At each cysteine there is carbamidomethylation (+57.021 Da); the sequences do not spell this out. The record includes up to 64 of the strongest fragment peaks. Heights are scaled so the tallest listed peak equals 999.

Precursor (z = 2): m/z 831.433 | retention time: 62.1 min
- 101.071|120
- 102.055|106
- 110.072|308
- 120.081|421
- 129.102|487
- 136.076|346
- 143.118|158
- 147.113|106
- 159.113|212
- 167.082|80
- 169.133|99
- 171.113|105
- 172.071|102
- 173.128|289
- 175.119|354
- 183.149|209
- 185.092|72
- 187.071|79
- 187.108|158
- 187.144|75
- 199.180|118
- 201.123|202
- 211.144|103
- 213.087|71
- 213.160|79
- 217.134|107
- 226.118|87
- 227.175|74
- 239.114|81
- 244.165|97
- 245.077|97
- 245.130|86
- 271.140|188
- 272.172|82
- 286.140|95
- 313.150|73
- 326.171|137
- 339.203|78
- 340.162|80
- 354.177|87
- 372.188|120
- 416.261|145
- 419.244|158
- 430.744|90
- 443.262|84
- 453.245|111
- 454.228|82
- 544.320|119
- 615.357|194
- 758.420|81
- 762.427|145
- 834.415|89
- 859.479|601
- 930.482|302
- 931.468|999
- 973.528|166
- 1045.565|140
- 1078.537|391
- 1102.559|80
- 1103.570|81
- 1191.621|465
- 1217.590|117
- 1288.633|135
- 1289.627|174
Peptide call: SINGVLFPGGSVN(+0.98)LMR (0.95)
Calculated mass: 1660.8607 Da; Observed mass: 1660.851 Da; Stretches of unproven order: S1-I2, N3-G4, G9-N13, L14-M15
Fragment assignments:
imm(F) 120.081
a2 173.128
y1 175.119
b2 201.123
internal-NGV 271.140
b4-H2O 354.177
b4 372.188
y3 419.244
b5-H2O 453.245
b5-NH3 454.228
y8 834.415
y9 931.468
y10 1078.537
y11 1191.621

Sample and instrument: Proteins were proteolysed with trypsin. MS used: Q Exactive HF-X.